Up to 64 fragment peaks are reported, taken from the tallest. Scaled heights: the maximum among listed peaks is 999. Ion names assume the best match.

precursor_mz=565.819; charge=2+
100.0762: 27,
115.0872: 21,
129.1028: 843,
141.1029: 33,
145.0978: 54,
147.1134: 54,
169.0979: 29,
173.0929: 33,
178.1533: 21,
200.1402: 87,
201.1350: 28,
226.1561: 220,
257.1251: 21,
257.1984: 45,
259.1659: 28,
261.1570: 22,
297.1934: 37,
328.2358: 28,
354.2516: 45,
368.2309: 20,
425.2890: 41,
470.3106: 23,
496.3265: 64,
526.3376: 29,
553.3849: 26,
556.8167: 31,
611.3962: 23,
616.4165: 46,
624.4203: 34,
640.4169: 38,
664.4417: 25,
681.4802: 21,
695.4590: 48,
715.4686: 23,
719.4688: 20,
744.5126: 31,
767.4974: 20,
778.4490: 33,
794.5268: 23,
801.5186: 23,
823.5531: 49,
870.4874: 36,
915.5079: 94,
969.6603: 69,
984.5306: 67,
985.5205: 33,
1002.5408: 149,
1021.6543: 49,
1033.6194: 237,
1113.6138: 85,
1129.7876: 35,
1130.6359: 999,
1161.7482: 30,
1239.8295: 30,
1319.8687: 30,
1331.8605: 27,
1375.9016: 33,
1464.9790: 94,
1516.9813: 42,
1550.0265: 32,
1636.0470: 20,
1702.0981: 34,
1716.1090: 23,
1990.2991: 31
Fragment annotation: 147.1134 = y1; 261.1570 = y2; 778.4490 = y6; 915.5079 = y7; 1002.5408 = y8; 870.4874 = b7; 984.5306 = b8; 129.1028 = y1-18; 985.5205 = y8-17; 556.8167 = prec-18^2; 1130.6359 = prec
Match: KSHKEFLNK
Confidence: fairly high
Other contenders: none
Mods: none | Formula: C51H83N15O14 | Bond coverage: 5 of 8 | Taxon: Homo sapiens | Stretches of unproven order: K4-L7

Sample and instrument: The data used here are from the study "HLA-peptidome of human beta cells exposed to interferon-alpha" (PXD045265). Biological source: Homo sapiens. Sample details: strain: ECN90 beta-cell line; material: pancreatic beta cells; treatment: interferon-alpha; fraction: even HPLC fractions pool. Protease digestion: not performed. Spectra from Q Exactive HF.